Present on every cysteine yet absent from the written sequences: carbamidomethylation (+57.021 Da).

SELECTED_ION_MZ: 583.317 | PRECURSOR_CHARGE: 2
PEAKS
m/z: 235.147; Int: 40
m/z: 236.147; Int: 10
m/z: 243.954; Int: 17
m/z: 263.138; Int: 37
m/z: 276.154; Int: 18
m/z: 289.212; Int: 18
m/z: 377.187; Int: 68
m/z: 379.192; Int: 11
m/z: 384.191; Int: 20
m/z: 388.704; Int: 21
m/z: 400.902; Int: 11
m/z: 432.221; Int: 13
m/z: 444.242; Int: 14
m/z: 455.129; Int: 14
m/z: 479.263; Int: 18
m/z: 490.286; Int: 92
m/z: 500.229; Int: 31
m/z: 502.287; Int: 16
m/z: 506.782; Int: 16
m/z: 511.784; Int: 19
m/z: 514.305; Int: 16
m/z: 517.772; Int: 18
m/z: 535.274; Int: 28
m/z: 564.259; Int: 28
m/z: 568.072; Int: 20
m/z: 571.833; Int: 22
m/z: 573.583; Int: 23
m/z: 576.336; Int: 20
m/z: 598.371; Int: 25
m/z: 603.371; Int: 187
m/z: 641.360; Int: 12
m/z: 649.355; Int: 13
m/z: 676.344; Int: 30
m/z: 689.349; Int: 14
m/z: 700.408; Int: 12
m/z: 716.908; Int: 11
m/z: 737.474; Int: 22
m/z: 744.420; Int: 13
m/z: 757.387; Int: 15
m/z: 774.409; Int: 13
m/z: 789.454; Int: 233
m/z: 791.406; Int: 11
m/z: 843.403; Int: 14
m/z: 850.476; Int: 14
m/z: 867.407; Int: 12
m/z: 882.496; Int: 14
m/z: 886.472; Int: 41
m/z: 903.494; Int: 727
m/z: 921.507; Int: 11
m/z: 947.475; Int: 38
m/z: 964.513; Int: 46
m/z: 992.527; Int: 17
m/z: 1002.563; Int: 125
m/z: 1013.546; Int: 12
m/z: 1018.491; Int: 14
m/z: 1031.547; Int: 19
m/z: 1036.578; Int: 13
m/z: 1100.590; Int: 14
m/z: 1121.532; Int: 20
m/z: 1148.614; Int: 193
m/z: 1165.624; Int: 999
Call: YVNWIK[+86.0368]EK (strong, 90%)
Modifications: hydroxyisobutyrylation on K6
Molecular formula: C56H84N12O15
Monoisotopic mass: 1164.6179 Da
Bond coverage: 6 of 7
Protein match: Coagulation factor IX (F9, P16294)
Position in protein: 460-467
Organism: Mus musculus
Peak labels:
ion	m/z
p	1165.624
y6	903.494
y5	789.454
y4	603.371
y7	1002.563
y3	490.286
b3	377.187
y6-NH3	886.472
a2	235.147
b2	263.138
b5	676.344
y2	276.154
WIK[+86.0368] internal	514.305

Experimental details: Material from Mus musculus was analysed. Sample details: material: kidney. Cleavage enzyme: trypsin. Data were collected on timsTOF Pro. These are deconvoluted peaks, so an ion of higher charge, the precursor included, can appear at its 1+ m/z.